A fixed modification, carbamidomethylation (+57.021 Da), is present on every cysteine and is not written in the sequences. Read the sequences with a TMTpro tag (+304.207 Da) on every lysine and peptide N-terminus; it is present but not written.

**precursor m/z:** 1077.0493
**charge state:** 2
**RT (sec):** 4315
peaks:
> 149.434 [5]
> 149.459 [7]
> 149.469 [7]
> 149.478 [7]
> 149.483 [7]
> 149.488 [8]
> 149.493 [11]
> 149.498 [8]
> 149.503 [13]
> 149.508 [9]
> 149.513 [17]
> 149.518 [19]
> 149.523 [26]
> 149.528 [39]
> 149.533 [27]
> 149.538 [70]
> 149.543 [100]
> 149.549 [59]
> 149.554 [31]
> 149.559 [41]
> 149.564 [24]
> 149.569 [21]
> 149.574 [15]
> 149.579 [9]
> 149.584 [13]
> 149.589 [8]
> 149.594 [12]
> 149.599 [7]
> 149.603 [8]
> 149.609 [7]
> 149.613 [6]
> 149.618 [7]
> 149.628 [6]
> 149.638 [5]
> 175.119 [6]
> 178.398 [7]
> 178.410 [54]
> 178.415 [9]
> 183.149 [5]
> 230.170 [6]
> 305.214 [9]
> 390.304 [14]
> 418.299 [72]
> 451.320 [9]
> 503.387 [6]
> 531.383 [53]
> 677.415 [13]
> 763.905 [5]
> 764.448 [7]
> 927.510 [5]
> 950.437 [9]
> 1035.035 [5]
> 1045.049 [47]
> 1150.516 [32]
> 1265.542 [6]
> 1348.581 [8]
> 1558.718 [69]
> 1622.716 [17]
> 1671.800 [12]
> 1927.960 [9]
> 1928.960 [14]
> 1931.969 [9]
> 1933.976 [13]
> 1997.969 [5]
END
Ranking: {"LIPLM[Oxidation]DAEYANYYTR": "80%", "other": "20%"}
Neutral mass: 2152.084 Da
Peaks accounted for: y1 = 175.119 | y7 = 950.437 | y9 = 1150.516 | y10 = 1265.542 | y13 = 1622.716 | b1 = 418.299 | b2 = 531.383 | y11-CH4SO = 1348.581 | y13-CH4SO = 1558.718 | y14-CH4SO = 1671.800 | a1 = 390.304 | a2 = 503.387 | p-CH4SO++ = 1045.049 | whole tag = 305.214

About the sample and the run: The sample derives from Homo sapiens. The sample: strain: HCT116; material: cell lysate; extract: soluble fraction after 48-58 °C heat gradient; multiplexed treatments: water control, O-acetyl-ADP-ribose, ADP-ribose, nicotinamide, NAD, AMP (1 mM each). The peptides result from digestion with trypsin. The measurements used Orbitrap Fusion Lumos as the mass spectrometer and HCD for fragmentation.